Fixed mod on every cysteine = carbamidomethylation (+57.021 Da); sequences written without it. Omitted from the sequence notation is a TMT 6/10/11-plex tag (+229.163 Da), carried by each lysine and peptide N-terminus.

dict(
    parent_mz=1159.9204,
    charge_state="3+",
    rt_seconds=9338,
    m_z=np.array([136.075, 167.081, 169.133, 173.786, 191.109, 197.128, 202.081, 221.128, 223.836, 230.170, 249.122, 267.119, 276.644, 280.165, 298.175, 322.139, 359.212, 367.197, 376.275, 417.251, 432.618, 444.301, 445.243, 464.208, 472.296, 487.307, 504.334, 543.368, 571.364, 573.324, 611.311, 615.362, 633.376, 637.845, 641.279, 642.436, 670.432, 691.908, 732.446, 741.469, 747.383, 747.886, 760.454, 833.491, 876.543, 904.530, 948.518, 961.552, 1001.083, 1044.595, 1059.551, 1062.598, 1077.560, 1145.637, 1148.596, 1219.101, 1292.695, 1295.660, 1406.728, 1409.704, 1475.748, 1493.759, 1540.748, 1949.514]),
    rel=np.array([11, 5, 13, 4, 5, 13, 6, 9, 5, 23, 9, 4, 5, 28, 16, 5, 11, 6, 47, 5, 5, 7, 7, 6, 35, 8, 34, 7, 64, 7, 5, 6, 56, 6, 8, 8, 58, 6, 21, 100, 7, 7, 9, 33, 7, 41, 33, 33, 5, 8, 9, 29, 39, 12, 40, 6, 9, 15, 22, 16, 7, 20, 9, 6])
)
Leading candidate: ELVVAYGTTENSPVTFMNFAEDTVEQK, very strong
Modified residues: only the fixed ones
Formula: C149[13C]8H243N33[15N]2O51S
Calculated mass: 3476.7427 Da
Precursor mass error: -1.0 ppm
Matched intensity: 89%
Bonds covered: 22 of 26
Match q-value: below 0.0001
Organism: Felis catus
Order not shown by the fragments: T9-E10, P13-F16
Fragment assignments: immonium Y (136.075); internal PV-CO (169.133); internal PV (197.128); internal NS (202.081); internal TF-CO (221.128); tag ion (230.170); internal TF (249.122); internal PVT-H2O (280.165); internal PVT (298.175); internal YGT (322.139); b1 (359.212); y1 (376.275); y5++ (417.251); a2 (444.301); internal PVTF (445.243); b2 (472.296); y2-NH3 (487.307); y2 (504.334); a3 (543.368); b3 (571.364); y3-H2O (615.362); y3 (633.376); a4 (642.436); b4 (670.432); y4 (732.446); b5 (741.469); y5 (833.491); a6 (876.543); b6 (904.530); y6 (948.518); b7 (961.552); b8-H2O (1044.595); y7-H2O (1059.551); b8 (1062.598); y7 (1077.560); b9-H2O (1145.637); y8 (1148.596); b10 (1292.695); y9 (1295.660); b11 (1406.728); y10 (1409.704); b12-H2O (1475.748); b12 (1493.759); y11 (1540.748)

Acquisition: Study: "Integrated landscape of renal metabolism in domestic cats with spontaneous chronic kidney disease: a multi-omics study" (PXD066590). The sample material stems from Felis catus. Digestion was done with trypsin. Which instrument? Orbitrap Fusion Lumos.